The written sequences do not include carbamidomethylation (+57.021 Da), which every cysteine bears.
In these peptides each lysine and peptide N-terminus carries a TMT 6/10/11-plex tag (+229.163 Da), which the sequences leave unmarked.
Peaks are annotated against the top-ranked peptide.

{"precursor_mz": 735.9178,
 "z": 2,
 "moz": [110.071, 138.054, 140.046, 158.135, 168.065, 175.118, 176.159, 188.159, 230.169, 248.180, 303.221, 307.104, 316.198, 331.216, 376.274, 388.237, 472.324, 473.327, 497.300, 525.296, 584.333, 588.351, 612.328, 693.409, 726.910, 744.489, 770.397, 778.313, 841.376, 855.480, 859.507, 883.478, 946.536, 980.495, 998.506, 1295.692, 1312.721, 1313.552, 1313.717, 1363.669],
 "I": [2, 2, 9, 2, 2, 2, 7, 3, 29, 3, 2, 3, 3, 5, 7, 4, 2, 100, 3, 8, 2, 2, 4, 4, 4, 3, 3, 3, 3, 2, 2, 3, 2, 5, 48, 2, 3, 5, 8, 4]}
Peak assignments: 110.07 imm H, 230.17 whole tag, 303.22 a1, 331.22 b1, 376.27 y1, 388.24 b2, 473.33 y2, 497.30 a3, 525.30 b3, 584.33 a4, 588.35 y3, 612.33 b4, 726.91 p-H2O(2+), 770.40 b6, 855.48 a7, 859.51 y6, 883.48 b7, 946.54 y7, 980.50 b8-H2O, 998.51 b8
Leading candidate: TGHSGTLDPK, 0.99
Precursor mass error: -2.3 ppm
Bonds covered: 8 of 9
Protein match: DKC1 protein (NEMVEDRAFT_v1g92827, A7RTE5)
Position in protein: 90-99
Protein's organism: Nematostella vectensis

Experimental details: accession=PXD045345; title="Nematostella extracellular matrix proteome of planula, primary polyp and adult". Source organism: Nematostella vectensis. Enzymatic digestion was performed using trypsin. Instrument: Q Exactive.